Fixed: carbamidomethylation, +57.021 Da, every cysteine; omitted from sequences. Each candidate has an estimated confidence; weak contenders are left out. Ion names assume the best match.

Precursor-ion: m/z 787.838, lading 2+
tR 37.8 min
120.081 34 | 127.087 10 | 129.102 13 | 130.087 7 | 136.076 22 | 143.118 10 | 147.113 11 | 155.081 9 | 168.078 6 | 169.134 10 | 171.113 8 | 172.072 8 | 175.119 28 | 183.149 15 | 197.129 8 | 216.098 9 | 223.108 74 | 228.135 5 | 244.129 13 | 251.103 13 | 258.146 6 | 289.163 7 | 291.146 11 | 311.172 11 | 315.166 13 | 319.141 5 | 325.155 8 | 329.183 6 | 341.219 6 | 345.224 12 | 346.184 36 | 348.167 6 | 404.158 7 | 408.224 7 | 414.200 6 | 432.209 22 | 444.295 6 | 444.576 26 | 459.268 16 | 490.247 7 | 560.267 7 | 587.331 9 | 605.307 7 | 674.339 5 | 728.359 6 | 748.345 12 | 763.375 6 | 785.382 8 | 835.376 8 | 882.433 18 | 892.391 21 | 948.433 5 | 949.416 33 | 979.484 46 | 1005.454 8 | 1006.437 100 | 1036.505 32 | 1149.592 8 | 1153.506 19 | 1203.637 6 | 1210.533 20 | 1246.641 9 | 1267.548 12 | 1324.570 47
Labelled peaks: Imm-F at 120.081; Imm-Y at 136.076; LG-CO internal at 143.118; LG internal at 171.113; GGG internal at 172.072; y1 at 175.119; a2 at 223.108; LGG internal at 228.135; b2 at 251.103; y3 at 289.163; GGGF internal at 319.141; y4 at 346.184; b5-H2O at 404.158; y5 at 459.268; y7 at 748.345; y8 at 835.376; y9 at 892.391; y10 at 949.416; y11 at 1006.437; y12 at 1153.506; y13 at 1210.533; y14 at 1267.548; y15 at 1324.570
Interpretation: SYGGGFGGGSCQ(deam)LGGGR
ID confidence: secure
Runners-up: -
PTMs: deamidation on Q12 | Chemical formula: C64H95N21O24S | Intensity explained: 55% | Bond coverage: 13 of 16 | Protein match: Keratin, type I cytoskeletal 13 (KRT13, P13646) | Residues: 11-27 | Organism: Homo sapiens | Observed mass: 1573.661 Da

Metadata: Organism(s): Homo sapiens. Experimental condition: clinical group: histologically normal; time: adult; material: esophagus; extract: basic reversed-phase peptide fractionation; method: basic reversed-phase fractionation, LTQ Orbitrap Elite; fraction: 10. Peptides were fragmented with HCD.